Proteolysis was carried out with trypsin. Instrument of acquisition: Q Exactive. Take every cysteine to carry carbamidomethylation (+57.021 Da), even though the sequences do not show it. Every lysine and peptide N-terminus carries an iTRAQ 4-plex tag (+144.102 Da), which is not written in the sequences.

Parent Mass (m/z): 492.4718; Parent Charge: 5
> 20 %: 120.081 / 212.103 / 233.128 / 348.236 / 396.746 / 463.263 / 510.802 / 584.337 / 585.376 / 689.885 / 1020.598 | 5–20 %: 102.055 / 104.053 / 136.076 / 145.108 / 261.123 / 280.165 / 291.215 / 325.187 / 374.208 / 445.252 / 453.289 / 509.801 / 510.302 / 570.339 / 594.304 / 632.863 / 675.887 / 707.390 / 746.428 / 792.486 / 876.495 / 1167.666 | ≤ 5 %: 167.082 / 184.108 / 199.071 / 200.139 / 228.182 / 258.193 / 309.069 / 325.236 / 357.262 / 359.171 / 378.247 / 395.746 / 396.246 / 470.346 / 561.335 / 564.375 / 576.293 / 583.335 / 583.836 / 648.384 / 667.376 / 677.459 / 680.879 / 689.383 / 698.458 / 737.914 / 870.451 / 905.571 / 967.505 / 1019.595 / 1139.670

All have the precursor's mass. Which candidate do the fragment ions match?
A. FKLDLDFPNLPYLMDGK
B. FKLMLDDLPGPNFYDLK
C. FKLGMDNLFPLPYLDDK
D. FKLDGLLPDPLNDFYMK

FKLDLDFPNLPYLMDGK, option A.

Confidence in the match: 0.99
Labelled peaks:
104.053	imm. M
120.081	imm. F
136.076	imm. Y
145.108	intact tag
184.108	int. PN-CO
212.103	int. PN
233.128	int. PY-CO
261.123	int. PY
291.215	y1
325.187	int. PNL
348.236	y2
359.171	int. FPN
374.208	int. LPY
396.746	b4²⁺
445.252	y3-H2O
453.289	b5²⁺
463.263	y3
510.802	b6²⁺
564.375	b2
576.293	y4-H2O
584.337	b7²⁺
594.304	y4
632.863	b8²⁺
677.459	b3
680.879	b9-H2O²⁺
689.383	y5-H2O
689.885	b9²⁺
707.390	y5
737.914	b10-NH3²⁺
746.428	b10²⁺
792.486	b4
870.451	y6
905.571	b5
967.505	y7
1020.598	b6
1139.670	a7
1167.666	b7